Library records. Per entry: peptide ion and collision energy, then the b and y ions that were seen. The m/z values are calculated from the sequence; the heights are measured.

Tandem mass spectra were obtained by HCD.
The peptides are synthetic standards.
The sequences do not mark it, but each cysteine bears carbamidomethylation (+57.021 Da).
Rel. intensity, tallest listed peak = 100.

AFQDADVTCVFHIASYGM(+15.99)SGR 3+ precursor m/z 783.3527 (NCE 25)
219.113 [19] <b2>
319.172 [1] <y3>
347.171 [9] <b3>
462.198 [6] <b4>
523.229 [3] <y5>
533.235 [5] <b5>
547.756 [3] <y10(2+)>
621.290 [6] <y11(2+)>
648.262 [4] <b6>
670.824 [4] <y12(2+)>
686.293 [2] <y6>
696.306 [1] <b12(2+)>
747.331 [4] <b7>
750.840 [17] <y13(2+)>
773.325 [7] <y7>
801.364 [44] <y14(2+)>
844.362 [11] <y8>
850.898 [26] <y15(2+)>
908.411 [55] <y16(2+)>
943.930 [43] <y17(2+)>
957.446 [7] <y9>
1001.443 [100] <y18(2+)>
1065.473 [47] <y19(2+)>
1094.505 [4] <y10>
1241.573 [3] <y11>

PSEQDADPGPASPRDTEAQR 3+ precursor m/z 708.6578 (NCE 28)
175.119 [2] <y1>
185.092 [5] <b2>
314.135 [5] <b3>
442.193 [3] <b4>
530.263 [2] <y9(2+)>
557.220 [5] <b5>
604.305 [2] <y5>
614.307 [1] <y11(2+)>
628.257 [1] <b6>
642.818 [2] <y12(2+)>
691.345 [100] <y13(2+)>
703.321 [5] <b14(2+)>
743.284 [20] <b7>
748.858 [6] <y14(2+)>
784.377 [10] <y15(2+)>
841.890 [11] <y16(2+)>
905.919 [8] <y17(2+)>
970.441 [8] <y18(2+)>
1013.957 [11] <y19(2+)>

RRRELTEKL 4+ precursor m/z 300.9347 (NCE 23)
132.102 [22] <y1>
200.123 [9] <b4(3+)>
235.159 [13] <b3(2+)>
260.197 [3] <y2>
271.500 [10] <b6(3+)>
299.680 [4] <b4(2+)>
314.514 [68] <b7(3+)>
357.212 [100] <b8(3+)>
406.746 [4] <b6(2+)>
471.267 [56] <b7(2+)>
490.287 [2] <y4>

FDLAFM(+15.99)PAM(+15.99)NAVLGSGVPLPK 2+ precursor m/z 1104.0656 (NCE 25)
244.166 [30] <y2>
376.187 [7] <b3>
447.224 [14] <b4>
454.302 [51] <y4>
733.905 [23] <y15(2+)>
741.328 [39] <b6>
754.446 [18] <y8>
807.423 [38] <y16(2+)>
867.530 [16] <y9>
880.957 [21] <y17(2+)>
916.476 [9] <y18(2+)>
973.018 [11] <y19(2+)>
1453.685 [11] <b13>
1466.804 [100] <y15>
1613.839 [26] <y16>

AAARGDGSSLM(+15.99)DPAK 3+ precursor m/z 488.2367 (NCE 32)
143.081 [20] <b2>
147.113 [52] <y1>
218.150 [7] <y2>
315.203 [89] <y3>
345.678 [11] <y6(2+)>
430.230 [29] <y4>
461.221 [8] <y9(2+)>
577.265 [100] <y5>
599.290 [40] <b7>
660.814 [54] <y13(2+)>
686.322 [30] <b8>
690.349 [29] <y6>
696.333 [45] <y14(2+)>
773.354 [40] <b9>
777.381 [26] <y7>
886.438 [9] <b10>

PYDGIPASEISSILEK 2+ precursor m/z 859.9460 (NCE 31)
147.113 [2] <y1>
261.123 [12] <b2>
276.155 [2] <y2>
376.150 [29] <b3>
389.239 [3] <y3>
433.172 [52] <b4>
502.324 [2] <y4>
546.256 [19] <b5>
587.322 [4] <y11(2+)>
589.356 [4] <y5>
643.309 [1] <b6>
676.388 [7] <y6>
714.346 [1] <b7>
789.472 [3] <y7>
918.514 [2] <y8>
930.420 [1] <b9>
1005.546 [5] <y9>
1043.504 [1] <b10>
1076.583 [3] <y10>
1173.636 [100] <y11>
1286.720 [1] <y12>
1343.742 [3] <y13>
1458.769 [4] <y14>
1621.832 [1] <y15>

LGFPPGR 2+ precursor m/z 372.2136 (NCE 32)
171.113 [14] <b2>
175.119 [25] <y1>
213.627 [38] <y4(2+)>
232.140 [4] <y2>
329.193 [50] <y3>
426.246 [100] <y4>
573.314 [14] <y5>
630.336 [47] <y6>

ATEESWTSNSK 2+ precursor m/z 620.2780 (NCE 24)
147.113 [4] <y1>
173.092 [50] <b2>
234.145 [12] <y2>
302.135 [12] <b3>
348.188 [12] <y3>
361.677 [2] <y6(2+)>
405.193 [3] <y7(2+)>
431.177 [22] <b4>
435.220 [39] <y4>
469.714 [2] <y8(2+)>
518.209 [12] <b5>
534.236 [19] <y9(2+)>
536.267 [68] <y5>
584.759 [22] <y10(2+)>
704.289 [4] <b6>
722.347 [54] <y6>
805.336 [4] <b7>
809.379 [100] <y7>
892.368 [1] <b8>
938.421 [74] <y8>
1006.411 [1] <b9>
1067.464 [75] <y9>
1093.443 [2] <b10>
1168.512 [2] <y10>

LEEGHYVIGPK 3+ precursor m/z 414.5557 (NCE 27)
147.113 [5] <y1>
207.639 [1] <y4(2+)>
243.134 [25] <b2>
244.166 [13] <y2>
283.632 [3] <b5(2+)>
301.187 [26] <y3>
338.705 [1] <y6(2+)>
365.164 [3] <b6(2+)>
372.177 [1] <b3>
407.235 [32] <y7(2+)>
414.271 [21] <y4>
435.745 [36] <y8(2+)>
471.240 [1] <b8(2+)>
499.751 [1] <b9(2+)>
500.267 [80] <y9(2+)>
513.340 [15] <y5>
564.788 [100] <y10(2+)>
566.257 [4] <b5>
676.403 [23] <y6>
729.320 [2] <b6>
813.462 [2] <y7>
828.389 [3] <b7>
870.483 [6] <y8>
941.473 [1] <b8>
998.494 [1] <b9>
999.526 [1] <y9>

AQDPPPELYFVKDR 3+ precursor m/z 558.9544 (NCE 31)
175.119 [7] <y1>
200.103 [25] <b2>
290.146 [2] <y2>
315.130 [14] <b3>
332.692 [1] <y5(2+)>
414.224 [1] <y6(2+)>
418.241 [3] <y3>
470.766 [1] <y7(2+)>
517.309 [3] <y4>
535.287 [1] <y8(2+)>
583.814 [22] <y9(2+)>
632.340 [100] <y10(2+)>
664.378 [7] <y5>
680.867 [93] <y11(2+)>
738.380 [3] <y12(2+)>
827.441 [6] <y6>
848.415 [1] <b8>
940.525 [4] <y7>
1069.568 [2] <y8>
1166.620 [20] <y9>
1263.673 [12] <y10>

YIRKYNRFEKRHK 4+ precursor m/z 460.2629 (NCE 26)
147.113 [20] <y1>
277.155 [1] <b2>
284.172 [2] <y2>
284.688 [60] <y4(2+)>
362.711 [4] <b5(2+)>
419.732 [2] <b6(2+)>
422.743 [2] <y6(2+)>
424.228 [12] <b9(3+)>
426.567 [5] <y9(3+)>
433.256 [3] <b3>
440.273 [7] <y3>
466.926 [3] <b10(3+)>
469.265 [2] <y10(3+)>
497.783 [4] <b7(2+)>
518.960 [16] <b11(3+)>
521.299 [27] <y11(3+)>
557.815 [6] <y8(2+)>
558.994 [44] <y12(3+)>
561.351 [3] <b4>
564.646 [92] <b12(3+)>
571.317 [100] <b8(2+)>
635.838 [71] <b9(2+)>
639.347 [4] <y9(2+)>
699.886 [2] <b10(2+)>
777.936 [5] <b11(2+)>